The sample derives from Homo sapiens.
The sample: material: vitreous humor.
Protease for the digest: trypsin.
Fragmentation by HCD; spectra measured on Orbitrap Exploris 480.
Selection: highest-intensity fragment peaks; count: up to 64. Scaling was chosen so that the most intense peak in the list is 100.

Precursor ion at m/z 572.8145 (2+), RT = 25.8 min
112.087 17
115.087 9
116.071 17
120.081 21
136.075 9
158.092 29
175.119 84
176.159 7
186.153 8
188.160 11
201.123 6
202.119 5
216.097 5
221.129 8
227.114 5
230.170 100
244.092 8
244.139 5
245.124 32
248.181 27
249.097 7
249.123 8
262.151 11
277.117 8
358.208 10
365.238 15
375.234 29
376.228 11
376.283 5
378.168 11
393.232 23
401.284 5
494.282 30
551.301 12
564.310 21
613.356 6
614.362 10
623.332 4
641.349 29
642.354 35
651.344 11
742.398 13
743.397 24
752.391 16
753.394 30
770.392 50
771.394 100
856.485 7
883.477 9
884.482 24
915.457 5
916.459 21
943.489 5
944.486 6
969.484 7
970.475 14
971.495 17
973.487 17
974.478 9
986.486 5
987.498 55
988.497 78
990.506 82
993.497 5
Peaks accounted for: 230.170 (intact tag); 175.119 (y1); 770.392 (b4); 245.124 (y2-NH3); 494.282 (b2); 375.234 (y3); 158.092 (y1-NH3); 641.349 (b3); 393.232 (b1); 120.081 (imm. F); 112.087 (imm. R-NH3); 752.391 (y6); 365.238 (a1); 742.398 (a4); 378.168 (int(TFE)); 262.151 (y2); 651.344 (y5); 358.208 (y3-NH3); 883.477 (b5); 136.075 (imm. Y); 613.356 (a3); 244.139 (y2-H2O)
Suggested sequence: [TMT6plex]-YTFELSR
Estimated confidence: firm
Modifications: a TMT 6/10/11-plex tag on the N-terminus | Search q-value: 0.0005